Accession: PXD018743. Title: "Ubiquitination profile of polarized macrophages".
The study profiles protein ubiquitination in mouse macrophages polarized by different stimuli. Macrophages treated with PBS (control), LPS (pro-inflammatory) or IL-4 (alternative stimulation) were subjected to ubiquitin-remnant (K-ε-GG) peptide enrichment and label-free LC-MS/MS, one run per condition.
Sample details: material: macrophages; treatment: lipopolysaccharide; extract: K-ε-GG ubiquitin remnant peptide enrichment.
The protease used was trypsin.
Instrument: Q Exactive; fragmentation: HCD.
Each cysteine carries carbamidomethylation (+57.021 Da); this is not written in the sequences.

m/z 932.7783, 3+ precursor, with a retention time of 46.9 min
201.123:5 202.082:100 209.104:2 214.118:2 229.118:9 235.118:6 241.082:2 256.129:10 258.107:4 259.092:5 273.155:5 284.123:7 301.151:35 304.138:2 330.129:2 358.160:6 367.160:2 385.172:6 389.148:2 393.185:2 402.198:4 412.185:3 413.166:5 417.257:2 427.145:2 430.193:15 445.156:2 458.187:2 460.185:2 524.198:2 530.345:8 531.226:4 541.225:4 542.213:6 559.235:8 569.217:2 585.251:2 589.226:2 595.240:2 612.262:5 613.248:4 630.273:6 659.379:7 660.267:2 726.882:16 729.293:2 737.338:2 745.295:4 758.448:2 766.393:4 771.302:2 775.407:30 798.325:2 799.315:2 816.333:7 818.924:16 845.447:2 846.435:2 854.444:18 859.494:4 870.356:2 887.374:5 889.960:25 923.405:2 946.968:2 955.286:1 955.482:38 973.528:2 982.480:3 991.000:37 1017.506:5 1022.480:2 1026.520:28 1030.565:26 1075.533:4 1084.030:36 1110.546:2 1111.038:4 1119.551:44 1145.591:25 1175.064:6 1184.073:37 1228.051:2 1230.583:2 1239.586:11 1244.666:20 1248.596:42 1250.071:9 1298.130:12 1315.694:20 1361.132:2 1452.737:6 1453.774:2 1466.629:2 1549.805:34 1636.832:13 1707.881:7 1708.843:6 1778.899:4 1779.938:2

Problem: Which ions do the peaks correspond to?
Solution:
| m/z | ion |
|---|---|
| 417.257 | y2 +K(+114.04)R |
| 530.345 | y3 +L |
| 659.379 | y4 +E |
| 758.448 | y5 +V |
| 859.494 | y6 +T |
| 1030.565 | y8 +GN |
| 1145.591 | y9 +D |
| 1244.666 | y10 +V |
| 1315.694 | y11 +A |
| 726.882 | y12++ +H |
| 1549.805 | y13 +P |
| 775.407 | y13++ |
| 1636.832 | y14 +S |
| 818.924 | y14++ |
| 1707.881 | y15 +A |
| 854.444 | y15++ |
| 1778.899 | y16 +A |
| 889.960 | y16++ |
| 955.482 | y17++ +M |
| 991.000 | y18++ +A |
| 1026.520 | y19++ +A |
| 1084.030 | y20++ +D |
| 1119.551 | y21++ +A |
| 1184.073 | y22++ +E |
| 1248.596 | y23++ +E |
| 1298.130 | y24++ +V |
| 202.082 | b2 +SN |
| 301.151 | b3 +V |
| 430.193 | b4 +E |
| 559.235 | b5 +E |
| 630.273 | b6 +A |
| 745.295 | b7 +D |
| 816.333 | b8 +A |
| 887.374 | b9 +A |
| 946.968 | y17-NH3++ |
| 982.480 | y18-NH3++ |
| 1017.506 | y19-H2O++ |
| 1110.546 | y21-H2O++ |
| 1111.038 | y21-NH3++ |
| 1175.064 | y22-H2O++ |
| 1239.586 | y23-H2O++ |
| 284.123 | b3-NH3 |
| 412.185 | b4-H2O |
| 413.166 | b4-NH3 |
| 541.225 | b5-H2O |
| 542.213 | b5-NH3 |
| 612.262 | b6-H2O |
| 613.248 | b6-NH3 |
| 798.325 | b8-H2O |
| 799.315 | b8-NH3 |
| 870.356 | b9-NH3 |
| 273.155 | a3 |
| 402.198 | a4 |
| 201.123 | internal TV |
| 209.104 | internal HA |
| 214.118 | internal NV |
| 229.118 | internal VE |
| 235.118 | internal PH |
| 241.082 | internal EE-H2O |
| 256.129 | internal ASP |
| 258.107 | internal ADA |
| 259.092 | internal EE |
| 330.129 | internal EEA |
| 358.160 | internal VEE |
| 389.148 | internal DAAM |
| 393.185 | internal ASPH |
| 445.156 | internal EEAD |

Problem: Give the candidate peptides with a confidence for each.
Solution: SNVEEADAAMAASPHAVDGNTVELK(+114.04)R, 0.99